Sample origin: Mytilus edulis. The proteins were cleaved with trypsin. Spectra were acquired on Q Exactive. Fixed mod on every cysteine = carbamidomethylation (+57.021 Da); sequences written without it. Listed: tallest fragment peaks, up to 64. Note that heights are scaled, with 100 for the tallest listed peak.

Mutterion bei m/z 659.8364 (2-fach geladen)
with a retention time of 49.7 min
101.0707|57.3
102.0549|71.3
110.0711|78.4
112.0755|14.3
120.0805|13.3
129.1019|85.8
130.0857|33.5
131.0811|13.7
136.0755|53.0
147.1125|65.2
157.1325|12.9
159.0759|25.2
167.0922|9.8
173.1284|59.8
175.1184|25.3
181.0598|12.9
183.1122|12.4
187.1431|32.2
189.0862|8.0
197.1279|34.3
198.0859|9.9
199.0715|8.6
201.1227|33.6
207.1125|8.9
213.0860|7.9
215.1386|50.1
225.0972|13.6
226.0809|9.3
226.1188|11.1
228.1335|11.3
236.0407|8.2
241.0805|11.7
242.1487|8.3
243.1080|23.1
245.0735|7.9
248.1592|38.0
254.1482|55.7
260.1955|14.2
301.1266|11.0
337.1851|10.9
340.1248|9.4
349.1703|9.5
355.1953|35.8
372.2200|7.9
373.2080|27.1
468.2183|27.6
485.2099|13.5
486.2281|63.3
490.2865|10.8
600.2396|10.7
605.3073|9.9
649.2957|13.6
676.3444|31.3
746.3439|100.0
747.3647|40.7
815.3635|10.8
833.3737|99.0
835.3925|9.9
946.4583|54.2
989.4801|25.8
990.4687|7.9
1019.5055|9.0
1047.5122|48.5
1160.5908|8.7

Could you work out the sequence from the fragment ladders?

A neutral mass of 1317.658 Da follows from the precursor at m/z 659.8364 with charge 2+.

The y series goes from the C-terminus, and its starting value is water plus a proton (19.018):
y1 147.1125: +128.0947 = K
y3 349.1703: +202.0578 = tentatively A + M, or D + S, order unknown
y4 486.2281: +137.0578 = H
y5 649.2957: +163.0676 = Y
y6 746.3439: +97.0482 = P
y7 833.3737: +87.0298 = S
y8 946.4583: +113.0846 = L/I
y9 1047.5122: +101.0539 = T
y10 1160.5908: +113.0786 = L/I
Whole peptide (MH+) minus the last y ion: 158.07 = tentatively A + S, or G + T, order unknown

Starting from a proton (1.007), the b series reads from the N-terminus:
b2 159.0759: +158.0686 = tentatively A + S, or G + T, order unknown
b4 373.2080: +214.1321 = tentatively L/I + T, order unknown

Combined: {158.0686}LTLSPYH{202.0578}K. These steps give only the mass of each gap. Any L could be I.

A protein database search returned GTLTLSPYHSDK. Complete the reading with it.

158.0686 Da is GT, whose residues add up to 158.069.
202.0578 Da is SD, whose residues add up to 202.059.
Total: 1317.656 Da calculated, 1317.658 Da from the precursor.

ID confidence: 99%
Annotated peaks: 746.3439 (y6+), 833.3737 (y7+), 129.1019 (y1-H2O+), 110.0711 (imm H), 147.1125 (y1+), 486.2281 (y4+), 173.1284 (int. LS-CO), 254.1482 (b3-H2O+), 946.4583 (y8+), 136.0755 (imm Y), 215.1386 (int. TL), 1047.5122 (y9+), 355.1953 (b4-H2O+), 197.1279 (int. TL-H2O), 201.1227 (int. LS), 130.0857 (y1-NH3+), 187.1431 (int. TL-CO), 468.2183 (y4-H2O+), 373.2080 (b4+), 159.0759 (b2+), 131.0811 (a2+), 225.0972 (int. HS), 649.2957 (y5+), 485.2099 (int. SPYH), 183.1122 (int. LS-H2O), 301.1266 (int. YH), 815.3635 (y7-H2O+), 600.2396 (int. PYHSD), 349.1703 (y3+), 340.1248 (int. HSD), 1160.5908 (y10+)